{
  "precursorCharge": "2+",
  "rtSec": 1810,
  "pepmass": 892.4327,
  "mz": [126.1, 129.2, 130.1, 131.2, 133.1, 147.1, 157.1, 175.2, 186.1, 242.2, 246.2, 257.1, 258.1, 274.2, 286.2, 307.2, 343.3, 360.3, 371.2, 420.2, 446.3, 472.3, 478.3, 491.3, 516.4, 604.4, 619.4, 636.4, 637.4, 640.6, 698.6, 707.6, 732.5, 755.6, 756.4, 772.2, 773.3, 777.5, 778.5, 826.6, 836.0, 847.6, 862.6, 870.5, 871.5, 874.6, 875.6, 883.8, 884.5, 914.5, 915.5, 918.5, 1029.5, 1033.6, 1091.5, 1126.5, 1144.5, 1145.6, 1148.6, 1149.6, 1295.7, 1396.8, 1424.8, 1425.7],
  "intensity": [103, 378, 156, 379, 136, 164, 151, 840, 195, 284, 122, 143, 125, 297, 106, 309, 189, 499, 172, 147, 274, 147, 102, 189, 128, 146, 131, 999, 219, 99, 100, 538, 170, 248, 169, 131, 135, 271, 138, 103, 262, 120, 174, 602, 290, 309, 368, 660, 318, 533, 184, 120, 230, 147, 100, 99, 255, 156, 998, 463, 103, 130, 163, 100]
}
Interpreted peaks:
- y1-H2O+, 157.1
- y1+, 175.2
- b2+, 242.2
- y2-NH3+, 286.2
- a3+ or y3-NH3+, 343.3
- y3+, 360.3
- b3+, 371.2
- y4-NH3+, 472.3
- y5-NH3+, 619.4
- y5+, 636.4
- y5+ M+1, 637.4
- b5+, 640.6
- y11-H2O++, 698.6
- y11++, 707.6
- b6+, 755.6
- y13++, 836.0
- b7+, 870.5
- b7+ M+1, 871.5
- precursor-H2O++, 883.8
- y7+, 914.5
- y7+ M+1, 915.5
- y8+, 1029.5
- b8+, 1033.6
- y9-H2O+, 1126.5
- y9+, 1144.5
- y9+ M+1, 1145.6
- b9+, 1148.6
- b9+ M+1, 1149.6
- b10+, 1295.7
- y11-NH3+ or a11+, 1396.8
- b11+, 1424.8
- b11+ M+1, 1425.7
Peptide call: LQELRDDYDFEGKR (0.99)
Protein: Lamin (A0A913XHC1) | Position in protein: 254-267 | Species: Exaiptasia diaphana | Measured neutral mass: 1782.851 Da | Order taken from the database: L4-R5, G12-K13

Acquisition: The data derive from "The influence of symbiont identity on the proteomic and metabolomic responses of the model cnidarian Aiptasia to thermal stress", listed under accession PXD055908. In terms of species, the sample is from Exaiptasia diaphana. Conditions of this sample: material: host tissue fraction (symbionts removed). Enzyme used for proteolysis: trypsin. The instrument was Orbitrap Fusion Lumos, and the fragmentation method was HCD. Expect fragment mass errors of up to 0.5 m/z.